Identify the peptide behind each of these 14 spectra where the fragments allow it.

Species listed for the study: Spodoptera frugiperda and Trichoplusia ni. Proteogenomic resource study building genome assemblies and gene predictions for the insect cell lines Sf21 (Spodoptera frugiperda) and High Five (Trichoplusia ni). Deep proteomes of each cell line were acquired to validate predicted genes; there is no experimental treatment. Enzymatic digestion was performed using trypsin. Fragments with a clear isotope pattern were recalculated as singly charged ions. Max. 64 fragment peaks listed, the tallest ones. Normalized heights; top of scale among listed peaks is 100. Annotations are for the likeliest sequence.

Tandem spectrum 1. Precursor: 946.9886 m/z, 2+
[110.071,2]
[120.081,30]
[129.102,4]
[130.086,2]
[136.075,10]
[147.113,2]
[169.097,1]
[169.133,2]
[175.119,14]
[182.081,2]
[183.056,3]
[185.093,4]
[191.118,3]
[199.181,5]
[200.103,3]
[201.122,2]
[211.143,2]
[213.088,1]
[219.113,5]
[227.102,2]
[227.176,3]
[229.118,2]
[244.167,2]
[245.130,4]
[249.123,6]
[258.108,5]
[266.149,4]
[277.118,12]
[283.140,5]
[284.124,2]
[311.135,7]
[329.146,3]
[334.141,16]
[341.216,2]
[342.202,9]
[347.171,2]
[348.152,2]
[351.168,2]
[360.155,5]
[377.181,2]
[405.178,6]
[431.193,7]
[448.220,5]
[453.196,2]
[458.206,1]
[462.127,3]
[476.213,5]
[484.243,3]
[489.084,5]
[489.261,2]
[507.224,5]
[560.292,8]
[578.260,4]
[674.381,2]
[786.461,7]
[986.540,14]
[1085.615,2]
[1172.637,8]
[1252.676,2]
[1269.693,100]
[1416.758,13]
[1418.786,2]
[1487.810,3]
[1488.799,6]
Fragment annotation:
imm F 120.081
y1 175.119
PS internal 185.093
AF-CO internal 191.118
LI-CO internal 199.181
GAA internal 200.103
AF internal 219.113
LI internal 227.176
FP internal 245.130
a2 249.123
EGA internal 258.108
b2 277.118
EGAA internal 329.146
b3 334.141
GAAF internal 347.171
a4 377.181
b4 405.178
a5 448.220
b5-H2O 458.206
b5 476.213
PSVAE internal 484.243
y3 489.261
y4 560.292
y6 786.461
y8 986.540
y9 1085.615
y10 1172.637
y11-NH3 1252.676
y11 1269.693
y12 1416.758
y13 1487.810
Matches:
1) FEGAAFPSVAELIAWQR as its M+1 isotope: very strong

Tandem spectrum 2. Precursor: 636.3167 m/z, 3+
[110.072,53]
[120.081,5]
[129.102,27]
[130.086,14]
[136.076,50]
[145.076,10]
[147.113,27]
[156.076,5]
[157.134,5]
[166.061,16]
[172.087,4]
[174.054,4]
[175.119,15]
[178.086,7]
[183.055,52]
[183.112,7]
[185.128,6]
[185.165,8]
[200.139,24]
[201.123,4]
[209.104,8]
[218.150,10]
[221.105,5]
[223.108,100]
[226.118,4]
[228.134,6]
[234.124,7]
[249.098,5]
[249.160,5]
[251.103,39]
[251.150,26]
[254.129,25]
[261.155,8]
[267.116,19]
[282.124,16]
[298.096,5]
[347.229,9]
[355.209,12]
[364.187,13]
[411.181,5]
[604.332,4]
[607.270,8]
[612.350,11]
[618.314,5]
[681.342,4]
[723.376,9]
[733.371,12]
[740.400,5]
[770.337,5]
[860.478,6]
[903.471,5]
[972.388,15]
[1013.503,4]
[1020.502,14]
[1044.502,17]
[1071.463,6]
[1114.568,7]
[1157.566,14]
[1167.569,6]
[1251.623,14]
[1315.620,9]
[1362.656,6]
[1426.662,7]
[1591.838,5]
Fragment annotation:
imm H 110.072
y1-H2O 129.102
y1-NH3 130.086
imm Y 136.076
y1 147.113
y2-H2O 200.139
y2-NH3 201.123
HA internal 209.104
y2 218.150
a2 223.108
VQ internal 228.134
b2 251.103
LH internal 251.150
y3 355.209
b3 364.187
y6 612.350
y7-NH3 723.376
y7 740.400
y8 903.471
y10-CH4SO 1114.568
y11-CH4SO 1251.623
y11 1315.620
y12-NH3 1426.662
y14-CH4SO 1591.838
Matches:
1) SYLVQHM[+15.9949]QYQGSLHAK as its M+1 isotope: strong

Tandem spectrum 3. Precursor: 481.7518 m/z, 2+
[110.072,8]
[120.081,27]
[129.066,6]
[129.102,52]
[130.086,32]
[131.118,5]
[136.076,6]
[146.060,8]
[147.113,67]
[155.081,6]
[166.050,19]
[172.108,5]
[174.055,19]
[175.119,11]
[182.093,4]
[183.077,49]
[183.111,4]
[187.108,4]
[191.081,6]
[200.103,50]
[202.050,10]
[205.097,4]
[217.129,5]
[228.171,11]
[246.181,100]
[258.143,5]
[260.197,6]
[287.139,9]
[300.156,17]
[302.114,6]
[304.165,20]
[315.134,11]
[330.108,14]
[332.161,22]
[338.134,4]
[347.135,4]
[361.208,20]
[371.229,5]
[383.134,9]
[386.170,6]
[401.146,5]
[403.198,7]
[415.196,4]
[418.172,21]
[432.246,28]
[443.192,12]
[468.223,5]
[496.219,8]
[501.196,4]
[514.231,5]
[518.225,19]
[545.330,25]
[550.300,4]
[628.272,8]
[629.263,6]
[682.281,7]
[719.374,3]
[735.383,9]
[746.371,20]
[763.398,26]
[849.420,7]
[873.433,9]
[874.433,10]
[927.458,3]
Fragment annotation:
y1-H2O 129.102
y1-NH3 130.086
y1 147.113
a2 172.108
b2-H2O 182.093
b2-NH3 183.077
b2 200.103
y2-H2O 228.171
y2 246.181
LAD internal 300.156
W[+31.9898]L-CO internal 304.165
W[+31.9898]L internal 332.161
QW[+31.9898] internal 347.135
y3 361.208
b3-NH3 401.146
W[+31.9898]LA internal 403.198
b3 418.172
y4 432.246
b4-NH3 514.231
W[+31.9898]LAD internal 518.225
y5 545.330
y6-NH3 746.371
y6 763.398
y7-NH3 874.433
Matches:
1) AQW[+31.9898]LADVK: strong

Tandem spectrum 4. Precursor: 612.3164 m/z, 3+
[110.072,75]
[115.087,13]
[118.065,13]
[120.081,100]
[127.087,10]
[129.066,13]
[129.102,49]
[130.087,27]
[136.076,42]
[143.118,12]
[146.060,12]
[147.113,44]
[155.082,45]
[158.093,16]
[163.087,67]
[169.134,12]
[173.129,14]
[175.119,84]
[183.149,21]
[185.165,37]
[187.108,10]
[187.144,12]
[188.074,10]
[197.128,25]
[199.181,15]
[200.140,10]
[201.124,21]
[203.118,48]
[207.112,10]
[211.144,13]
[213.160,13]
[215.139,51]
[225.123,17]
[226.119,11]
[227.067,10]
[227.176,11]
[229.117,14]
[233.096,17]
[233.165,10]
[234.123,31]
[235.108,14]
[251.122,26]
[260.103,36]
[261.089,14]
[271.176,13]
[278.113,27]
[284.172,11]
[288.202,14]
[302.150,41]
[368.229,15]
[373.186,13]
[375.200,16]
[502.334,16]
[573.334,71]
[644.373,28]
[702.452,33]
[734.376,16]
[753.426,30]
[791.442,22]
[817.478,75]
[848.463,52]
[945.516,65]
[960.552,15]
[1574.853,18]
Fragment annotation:
imm Y 136.076
y1-NH3 158.093
y1 175.119
a2 233.096
b2 261.089
y2-NH3 271.176
y2 288.202
y8 960.552
y13 1574.853
Matches:
1) MELTDREPYLIEGLR: very weak

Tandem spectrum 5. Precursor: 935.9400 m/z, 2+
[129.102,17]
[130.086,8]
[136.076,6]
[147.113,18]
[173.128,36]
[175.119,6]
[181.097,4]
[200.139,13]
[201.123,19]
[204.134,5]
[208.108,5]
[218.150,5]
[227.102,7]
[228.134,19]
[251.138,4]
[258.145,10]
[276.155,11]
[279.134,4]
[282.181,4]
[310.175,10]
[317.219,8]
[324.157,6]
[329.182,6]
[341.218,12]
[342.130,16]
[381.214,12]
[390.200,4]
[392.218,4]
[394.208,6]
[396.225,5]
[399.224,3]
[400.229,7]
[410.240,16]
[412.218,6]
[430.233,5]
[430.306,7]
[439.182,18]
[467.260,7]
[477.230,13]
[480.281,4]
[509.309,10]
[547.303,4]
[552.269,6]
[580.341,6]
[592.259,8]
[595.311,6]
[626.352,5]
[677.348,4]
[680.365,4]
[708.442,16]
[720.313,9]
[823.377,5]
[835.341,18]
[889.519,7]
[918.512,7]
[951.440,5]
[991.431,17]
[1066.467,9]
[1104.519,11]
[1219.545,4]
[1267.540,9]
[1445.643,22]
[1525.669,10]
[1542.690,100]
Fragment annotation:
y1-H2O 129.102
y1-NH3 130.086
y1 147.113
a2 173.128
b2 201.123
PE internal 227.102
y2-H2O 258.145
y2 276.155
PPE internal 324.157
b3 329.182
PED internal 342.130
y3 390.200
PPED internal 439.182
y4 477.230
PPEDL internal 552.269
y5 592.259
y7 835.341
y9 991.431
y10 1104.519
y11 1219.545
y13 1445.643
y14-NH3 1525.669
y14 1542.690
Matches:
1) SLQPPEDLGVNEN[+0.9840]SNEK: moderate
2) SLQPPEDLGVN[+0.9840]ENSNEK: very weak
Too few site-determining ions to place the modification firmly.

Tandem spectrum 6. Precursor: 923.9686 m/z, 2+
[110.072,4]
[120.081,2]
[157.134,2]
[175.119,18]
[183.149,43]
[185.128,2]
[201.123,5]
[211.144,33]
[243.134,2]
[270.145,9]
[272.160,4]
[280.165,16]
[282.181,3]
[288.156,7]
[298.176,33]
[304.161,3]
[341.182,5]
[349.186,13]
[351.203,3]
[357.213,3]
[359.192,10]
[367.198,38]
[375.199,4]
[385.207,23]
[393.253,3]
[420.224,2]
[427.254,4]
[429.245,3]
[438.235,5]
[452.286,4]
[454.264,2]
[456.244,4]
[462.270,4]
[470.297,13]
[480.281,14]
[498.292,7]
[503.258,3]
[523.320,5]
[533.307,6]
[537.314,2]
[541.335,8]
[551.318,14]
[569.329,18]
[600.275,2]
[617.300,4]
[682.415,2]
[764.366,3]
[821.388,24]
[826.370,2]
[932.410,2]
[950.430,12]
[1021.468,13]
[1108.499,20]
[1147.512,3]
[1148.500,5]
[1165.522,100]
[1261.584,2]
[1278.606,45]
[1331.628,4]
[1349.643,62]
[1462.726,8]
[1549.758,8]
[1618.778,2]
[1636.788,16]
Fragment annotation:
imm F 120.081
IA-CO internal 157.134
y1 175.119
a2 183.149
IA internal 185.128
LS internal 201.123
b2 211.144
LSS-H2O internal 270.145
SIA internal 272.160
b3-H2O 280.165
LSS internal 288.156
b3 298.176
y2 304.161
a4 357.213
SSIA internal 359.192
b4-H2O 367.198
y3 375.199
b4 385.207
a5 470.297
b5-H2O 480.281
b5 498.292
y4 503.258
a6 541.335
b6-H2O 551.318
b6 569.329
y5-NH3 600.275
y5 617.300
b7 682.415
y6 764.366
y7 821.388
y8 950.430
y9 1021.468
y10 1108.499
y11-H2O 1147.512
y11-NH3 1148.500
y11 1165.522
y12-NH3 1261.584
y12 1278.606
y13-H2O 1331.628
y13 1349.643
y14 1462.726
y15 1549.758
y16-H2O 1618.778
y16 1636.788
Matches:
1) PLSSIAIGSAEGFNQAER: very strong

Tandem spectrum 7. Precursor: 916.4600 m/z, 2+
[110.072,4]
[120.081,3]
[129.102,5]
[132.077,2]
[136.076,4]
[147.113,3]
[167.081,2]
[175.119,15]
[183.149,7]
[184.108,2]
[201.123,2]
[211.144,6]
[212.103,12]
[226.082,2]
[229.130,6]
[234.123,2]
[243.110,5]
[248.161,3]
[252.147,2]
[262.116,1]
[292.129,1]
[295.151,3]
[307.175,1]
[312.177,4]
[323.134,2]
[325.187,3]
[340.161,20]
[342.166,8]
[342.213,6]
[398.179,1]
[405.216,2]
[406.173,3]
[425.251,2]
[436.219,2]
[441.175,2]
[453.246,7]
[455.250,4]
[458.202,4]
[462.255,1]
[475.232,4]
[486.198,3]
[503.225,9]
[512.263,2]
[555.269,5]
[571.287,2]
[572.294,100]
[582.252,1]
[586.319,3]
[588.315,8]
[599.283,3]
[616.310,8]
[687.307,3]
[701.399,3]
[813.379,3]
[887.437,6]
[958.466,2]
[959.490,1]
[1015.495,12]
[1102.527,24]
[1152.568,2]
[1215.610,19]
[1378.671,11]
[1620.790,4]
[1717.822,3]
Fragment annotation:
imm H 110.072
imm Y 136.076
y1 175.119
a2 183.149
PN-CO internal 184.108
LS internal 201.123
b2 211.144
PN internal 212.103
NQ internal 243.110
QY internal 292.129
y2-NH3 295.151
b3-H2O 307.175
y2 312.177
b3 325.187
PNQ internal 340.161
PYH internal 398.179
QYL internal 405.216
NQY internal 406.173
a4 425.251
b4-NH3 436.219
b4 453.246
PNQY internal 503.225
y4-NH3 555.269
y4 572.294
a5 588.315
b5-NH3 599.283
b5 616.310
y7 887.437
y8 958.466
y9 1015.495
y10 1102.527
y11 1215.610
y12 1378.671
y14 1620.790
y15 1717.822
Matches:
1) LPNQYLSGASLDPYHR as its M+1 isotope: very strong

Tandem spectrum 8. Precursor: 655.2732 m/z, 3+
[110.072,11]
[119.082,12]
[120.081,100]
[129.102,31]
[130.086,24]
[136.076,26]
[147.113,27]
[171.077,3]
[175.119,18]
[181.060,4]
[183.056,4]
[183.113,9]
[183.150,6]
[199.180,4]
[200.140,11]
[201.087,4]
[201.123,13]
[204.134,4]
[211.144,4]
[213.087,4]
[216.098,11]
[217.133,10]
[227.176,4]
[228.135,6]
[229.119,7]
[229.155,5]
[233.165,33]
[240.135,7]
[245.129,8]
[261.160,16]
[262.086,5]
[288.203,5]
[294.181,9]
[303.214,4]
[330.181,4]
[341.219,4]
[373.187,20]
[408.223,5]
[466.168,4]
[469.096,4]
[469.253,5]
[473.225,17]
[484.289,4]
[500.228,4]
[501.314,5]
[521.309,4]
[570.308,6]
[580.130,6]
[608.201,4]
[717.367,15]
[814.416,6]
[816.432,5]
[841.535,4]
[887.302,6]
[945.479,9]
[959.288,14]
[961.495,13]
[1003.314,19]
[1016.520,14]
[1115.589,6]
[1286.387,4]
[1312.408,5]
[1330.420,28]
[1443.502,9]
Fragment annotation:
imm F 120.081
y1-H2O 129.102
y1-NH3 130.086
y1 147.113
y4(2+) 261.160
b2 262.086
y2 294.181
LLN internal 341.219
y3 408.223
y4 521.309
y8 961.495
b8 1003.314
b11-H2O 1312.408
b11 1330.420
b12 1443.502
Matches:
1) TC[+57.0215]NTEFPDPDDLLNFK plus a calcium ion in place of two protons (+37.947 Da), site not determined: weak

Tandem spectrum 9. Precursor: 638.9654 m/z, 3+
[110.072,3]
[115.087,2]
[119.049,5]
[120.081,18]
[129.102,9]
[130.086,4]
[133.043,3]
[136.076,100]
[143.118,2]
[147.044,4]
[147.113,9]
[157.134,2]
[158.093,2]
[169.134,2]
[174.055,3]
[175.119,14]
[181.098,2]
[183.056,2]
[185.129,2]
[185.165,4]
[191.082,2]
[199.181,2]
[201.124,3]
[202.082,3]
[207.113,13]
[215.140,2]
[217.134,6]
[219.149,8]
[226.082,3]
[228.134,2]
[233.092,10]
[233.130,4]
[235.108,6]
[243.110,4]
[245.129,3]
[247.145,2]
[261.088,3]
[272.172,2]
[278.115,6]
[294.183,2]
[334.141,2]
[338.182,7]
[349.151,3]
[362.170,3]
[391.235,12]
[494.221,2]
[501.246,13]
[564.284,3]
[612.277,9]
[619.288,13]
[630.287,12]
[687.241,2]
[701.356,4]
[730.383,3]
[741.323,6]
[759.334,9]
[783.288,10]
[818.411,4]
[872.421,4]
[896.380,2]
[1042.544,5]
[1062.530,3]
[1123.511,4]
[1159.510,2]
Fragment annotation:
imm Y 136.076
LA-CO internal 157.134
y1-NH3 158.093
y1 175.119
LA internal 185.129
TI internal 215.140
NL internal 228.134
NQ internal 243.110
b2-NH3 261.088
b2 278.115
y2 338.182
y3 501.246
y4-H2O 612.277
y4 630.287
y5 783.288
y6 896.380
Matches:
1) YNQNLATTIIEEYYR + an aluminium ion in place of three protons (+23.958 Da) (site open): strong

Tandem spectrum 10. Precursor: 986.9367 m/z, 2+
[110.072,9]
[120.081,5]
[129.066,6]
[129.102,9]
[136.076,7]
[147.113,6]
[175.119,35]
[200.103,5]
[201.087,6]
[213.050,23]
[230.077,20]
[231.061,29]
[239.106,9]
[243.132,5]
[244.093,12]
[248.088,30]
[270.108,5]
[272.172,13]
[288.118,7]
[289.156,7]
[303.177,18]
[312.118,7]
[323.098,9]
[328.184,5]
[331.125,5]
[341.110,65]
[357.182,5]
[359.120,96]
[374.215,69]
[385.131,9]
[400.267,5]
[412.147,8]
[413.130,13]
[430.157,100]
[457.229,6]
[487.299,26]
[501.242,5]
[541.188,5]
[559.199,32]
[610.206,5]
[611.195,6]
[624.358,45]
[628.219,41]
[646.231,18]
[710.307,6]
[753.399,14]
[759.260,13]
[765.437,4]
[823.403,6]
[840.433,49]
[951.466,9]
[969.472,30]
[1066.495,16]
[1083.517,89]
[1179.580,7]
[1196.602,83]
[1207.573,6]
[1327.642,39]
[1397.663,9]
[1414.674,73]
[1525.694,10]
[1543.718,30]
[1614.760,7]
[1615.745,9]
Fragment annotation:
imm H 110.072
y1 175.119
QA internal 200.103
AE internal 201.087
b2-H2O 213.050
b2 231.061
DQ internal 244.093
AES-H2O internal 270.108
AES internal 288.118
y2 303.177
a3 331.125
b3-H2O 341.110
b3 359.120
y3 374.215
b4-H2O 412.147
b4-NH3 413.130
b4 430.157
y4 487.299
b5-H2O 541.188
b5 559.199
y5 624.358
b6-H2O 628.219
b6 646.231
y6 753.399
b7-H2O 759.260
y7-NH3 823.403
y7 840.433
y8-H2O 951.466
y8 969.472
y9-NH3 1066.495
y9 1083.517
y10-NH3 1179.580
y10 1196.602
y11 1327.642
y12 1414.674
y13-H2O 1525.694
y13 1543.718
y14 1614.760
Matches:
1) [+27.9949]-SDQAESMLNESEHIAQR: strong

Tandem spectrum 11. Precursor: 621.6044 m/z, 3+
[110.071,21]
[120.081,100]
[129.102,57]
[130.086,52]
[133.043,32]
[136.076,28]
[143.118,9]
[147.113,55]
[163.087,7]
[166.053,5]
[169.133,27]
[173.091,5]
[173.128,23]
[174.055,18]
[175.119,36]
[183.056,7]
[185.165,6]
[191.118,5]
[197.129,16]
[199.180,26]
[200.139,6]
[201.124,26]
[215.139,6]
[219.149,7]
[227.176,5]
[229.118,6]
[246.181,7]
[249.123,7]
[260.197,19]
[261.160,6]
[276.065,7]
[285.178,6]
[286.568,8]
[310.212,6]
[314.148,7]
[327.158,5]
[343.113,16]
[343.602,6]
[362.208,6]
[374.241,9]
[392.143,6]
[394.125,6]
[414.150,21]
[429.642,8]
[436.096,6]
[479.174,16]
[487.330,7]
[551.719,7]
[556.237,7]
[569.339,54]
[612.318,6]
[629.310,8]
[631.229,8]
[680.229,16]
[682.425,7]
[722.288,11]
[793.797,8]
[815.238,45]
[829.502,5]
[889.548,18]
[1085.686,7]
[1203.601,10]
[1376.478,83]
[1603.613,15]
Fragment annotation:
imm F 120.081
y1-H2O 129.102
y1-NH3 130.086
a1 133.043
y1 147.113
y2 260.197
b2 276.065
y3 374.241
FED internal 392.143
b3 436.096
y4 487.330
b6 815.238
b11 1376.478
b13 1603.613
Matches:
1) C[+57.0215]DC[+57.0215]VIEAVFEDINIK plus a calcium ion in place of two protons (+37.947 Da), site not determined: strong

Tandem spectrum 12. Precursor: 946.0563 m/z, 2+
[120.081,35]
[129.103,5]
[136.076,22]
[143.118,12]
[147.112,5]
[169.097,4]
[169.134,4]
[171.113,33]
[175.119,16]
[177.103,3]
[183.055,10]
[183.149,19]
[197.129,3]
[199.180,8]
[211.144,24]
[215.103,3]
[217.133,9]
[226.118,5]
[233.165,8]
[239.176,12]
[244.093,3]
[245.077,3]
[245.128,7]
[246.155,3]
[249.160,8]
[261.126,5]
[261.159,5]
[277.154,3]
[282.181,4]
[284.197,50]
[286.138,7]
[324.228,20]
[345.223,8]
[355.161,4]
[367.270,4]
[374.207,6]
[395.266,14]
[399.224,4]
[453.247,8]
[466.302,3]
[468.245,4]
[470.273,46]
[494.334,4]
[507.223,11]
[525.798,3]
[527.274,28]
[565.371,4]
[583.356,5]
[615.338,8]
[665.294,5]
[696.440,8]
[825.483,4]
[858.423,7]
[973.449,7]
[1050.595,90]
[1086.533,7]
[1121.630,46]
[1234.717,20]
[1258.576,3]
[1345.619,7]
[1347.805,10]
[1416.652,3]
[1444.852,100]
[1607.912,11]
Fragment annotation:
imm Y 136.076
a2 143.118
AP internal 169.097
b2 171.113
y1 175.119
PL-CO internal 183.149
PL internal 211.144
PQ internal 226.118
IY-CO internal 249.160
YP internal 261.126
IY internal 277.154
LAP internal 282.181
b3 284.197
PLL internal 324.228
PQE internal 355.161
IYP internal 374.207
PLLA internal 395.266
y4-NH3 453.247
PQEL internal 468.245
y4 470.273
y9(2+) 525.798
y5 583.356
y6 696.440
y7 825.483
y9 1050.595
y10 1121.630
y11 1234.717
y12 1347.805
y13 1444.852
y14 1607.912
Matches:
1) AVIYPLLAPQELLPPTR: very strong

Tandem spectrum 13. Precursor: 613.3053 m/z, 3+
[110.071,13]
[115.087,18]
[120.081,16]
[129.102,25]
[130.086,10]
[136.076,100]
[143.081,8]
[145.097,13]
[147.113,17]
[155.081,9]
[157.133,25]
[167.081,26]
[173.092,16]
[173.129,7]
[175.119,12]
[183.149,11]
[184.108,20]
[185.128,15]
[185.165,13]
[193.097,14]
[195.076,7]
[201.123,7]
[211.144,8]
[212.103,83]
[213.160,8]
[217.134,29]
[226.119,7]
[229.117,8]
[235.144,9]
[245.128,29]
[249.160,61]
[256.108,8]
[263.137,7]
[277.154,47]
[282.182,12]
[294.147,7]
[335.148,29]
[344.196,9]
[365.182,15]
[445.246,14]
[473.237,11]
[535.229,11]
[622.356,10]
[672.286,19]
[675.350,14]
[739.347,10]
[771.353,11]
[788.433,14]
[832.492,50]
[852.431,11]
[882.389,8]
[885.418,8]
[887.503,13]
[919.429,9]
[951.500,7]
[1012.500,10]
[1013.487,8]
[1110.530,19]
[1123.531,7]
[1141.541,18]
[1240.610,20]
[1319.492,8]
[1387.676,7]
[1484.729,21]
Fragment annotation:
imm H 110.071
a2 115.087
imm F 120.081
y1-H2O 129.102
y1-NH3 130.086
b2 143.081
y1 147.113
y4 535.229
y5 672.286
y6 771.353
y7-NH3 882.389
y8 1012.500
y9-H2O 1123.531
y9 1141.541
y10 1240.610
y11 1387.676
y12 1484.729
Matches:
1) AAPNPFVELQVHC[+57.0215]NNK: very strong

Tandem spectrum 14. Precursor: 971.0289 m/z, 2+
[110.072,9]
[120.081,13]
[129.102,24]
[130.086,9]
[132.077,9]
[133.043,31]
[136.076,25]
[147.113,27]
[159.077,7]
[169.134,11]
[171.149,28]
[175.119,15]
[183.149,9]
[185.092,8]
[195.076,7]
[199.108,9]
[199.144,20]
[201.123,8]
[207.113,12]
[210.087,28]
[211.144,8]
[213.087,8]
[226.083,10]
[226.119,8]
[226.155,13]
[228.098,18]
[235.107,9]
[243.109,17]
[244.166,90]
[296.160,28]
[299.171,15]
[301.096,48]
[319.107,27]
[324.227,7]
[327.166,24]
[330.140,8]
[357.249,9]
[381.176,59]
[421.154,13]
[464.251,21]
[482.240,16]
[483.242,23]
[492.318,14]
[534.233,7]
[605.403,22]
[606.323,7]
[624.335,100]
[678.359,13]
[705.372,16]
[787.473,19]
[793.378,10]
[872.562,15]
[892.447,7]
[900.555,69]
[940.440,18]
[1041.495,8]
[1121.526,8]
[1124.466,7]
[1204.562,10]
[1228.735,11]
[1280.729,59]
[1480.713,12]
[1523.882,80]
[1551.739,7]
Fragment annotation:
y1-H2O 129.102
y1-NH3 130.086
imm C(cam) 133.043
y1 147.113
b2 159.077
y2-H2O 226.155
y2 244.166
PPT internal 296.160
b3-H2O 301.096
b3 319.107
PLL internal 324.227
PPAD internal 381.176
PPTPA internal 464.251
PAPLL internal 492.318
PAPLLI internal 605.403
y6-H2O 606.323
y6 624.335
y12 1228.735
y15 1523.882
Matches:
1) ASC[+57.0215]VPPTPAPLLIPPADPK: strong